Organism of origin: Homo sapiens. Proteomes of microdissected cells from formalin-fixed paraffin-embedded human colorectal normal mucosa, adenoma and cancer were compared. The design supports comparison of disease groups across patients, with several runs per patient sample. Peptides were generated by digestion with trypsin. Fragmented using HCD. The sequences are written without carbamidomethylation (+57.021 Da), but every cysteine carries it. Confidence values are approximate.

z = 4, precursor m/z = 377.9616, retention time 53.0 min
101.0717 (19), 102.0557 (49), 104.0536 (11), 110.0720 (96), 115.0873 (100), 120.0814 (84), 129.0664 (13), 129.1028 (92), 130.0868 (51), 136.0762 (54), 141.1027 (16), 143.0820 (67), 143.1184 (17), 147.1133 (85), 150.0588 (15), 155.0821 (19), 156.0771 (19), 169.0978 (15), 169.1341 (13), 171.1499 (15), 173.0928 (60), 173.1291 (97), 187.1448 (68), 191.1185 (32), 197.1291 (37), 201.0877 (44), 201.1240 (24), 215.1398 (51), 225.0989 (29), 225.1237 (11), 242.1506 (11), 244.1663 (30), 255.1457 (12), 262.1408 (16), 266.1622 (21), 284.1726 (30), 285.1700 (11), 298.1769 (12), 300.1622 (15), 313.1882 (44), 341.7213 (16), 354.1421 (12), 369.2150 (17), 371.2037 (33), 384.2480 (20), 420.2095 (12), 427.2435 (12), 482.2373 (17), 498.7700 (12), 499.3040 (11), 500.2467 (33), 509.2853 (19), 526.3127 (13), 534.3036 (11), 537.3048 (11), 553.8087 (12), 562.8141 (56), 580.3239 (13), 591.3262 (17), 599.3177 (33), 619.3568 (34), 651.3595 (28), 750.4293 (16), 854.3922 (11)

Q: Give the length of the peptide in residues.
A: 15 residues long.

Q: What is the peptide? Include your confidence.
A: AAELGARAAVVESHK (confidence 99%)

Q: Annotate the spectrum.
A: 147.1133 [y1], 284.1726 [y2], 371.2037 [y3], 500.2467 [y4], 599.3177 [y5], 300.1622 [y5²⁺], 534.3036 [y10²⁺], 562.8141 [y11²⁺], 619.3568 [y12²⁺], 143.0820 [b2], 129.1028 [y1-H2O], 130.0868 [y1-NH3], 266.1622 [y2-H2O], 482.2373 [y4-H2O], 553.8087 [y11-H2O²⁺], 651.3595 [b7-H2O], 115.0873 [a2], 242.1506 [LGA internal], 285.1700 [GAR internal], 354.1421 [ESH internal], 102.0557 [imm. E], 110.0720 [imm. H]